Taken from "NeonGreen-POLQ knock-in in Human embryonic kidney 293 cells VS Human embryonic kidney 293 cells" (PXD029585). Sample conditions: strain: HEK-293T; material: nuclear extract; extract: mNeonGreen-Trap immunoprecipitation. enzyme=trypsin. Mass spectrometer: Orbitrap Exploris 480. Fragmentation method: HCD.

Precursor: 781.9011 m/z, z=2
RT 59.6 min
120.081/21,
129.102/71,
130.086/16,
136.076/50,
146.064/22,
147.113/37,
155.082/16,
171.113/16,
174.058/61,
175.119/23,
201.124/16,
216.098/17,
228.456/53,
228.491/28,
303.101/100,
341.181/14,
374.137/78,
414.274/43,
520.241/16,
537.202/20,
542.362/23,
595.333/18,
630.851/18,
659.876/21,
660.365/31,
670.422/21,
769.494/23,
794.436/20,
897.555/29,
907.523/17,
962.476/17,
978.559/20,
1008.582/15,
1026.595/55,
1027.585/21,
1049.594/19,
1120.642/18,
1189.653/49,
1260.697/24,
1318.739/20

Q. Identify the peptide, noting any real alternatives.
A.
  [+42.0106]-MEAYEQVQKGPLK (confidence 99%)

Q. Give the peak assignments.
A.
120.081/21 ?,
129.102/71 y1-H2O,
130.086/16 y1-NH3,
136.076/50 imm(Y),
146.064/22 a1,
147.113/37 y1,
155.082/16 internal GP,
171.113/16 ?,
174.058/61 b1,
175.119/23 ?,
201.124/16 ?,
216.098/17 ?,
228.456/53 ?,
228.491/28 ?,
303.101/100 b2,
341.181/14 ?,
374.137/78 b3,
414.274/43 y4,
520.241/16 internal YEQV,
537.202/20 b4,
542.362/23 y5,
595.333/18 y10++,
630.851/18 y11++,
659.876/21 ?,
660.365/31 ?,
670.422/21 y6,
769.494/23 y7,
794.436/20 ?,
897.555/29 y8,
907.523/17 ?,
962.476/17 ?,
978.559/20 ?,
1008.582/15 y9-H2O,
1026.595/55 y9,
1027.585/21 ?,
1049.594/19 ?,
1120.642/18 ?,
1189.653/49 y10,
1260.697/24 y11,
1318.739/20 ?

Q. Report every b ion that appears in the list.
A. b1, b2, b3 and b4.

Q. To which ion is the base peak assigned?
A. The ion b2 accounts for m/z 303.101: the first 2 residues (ME), charge 1+.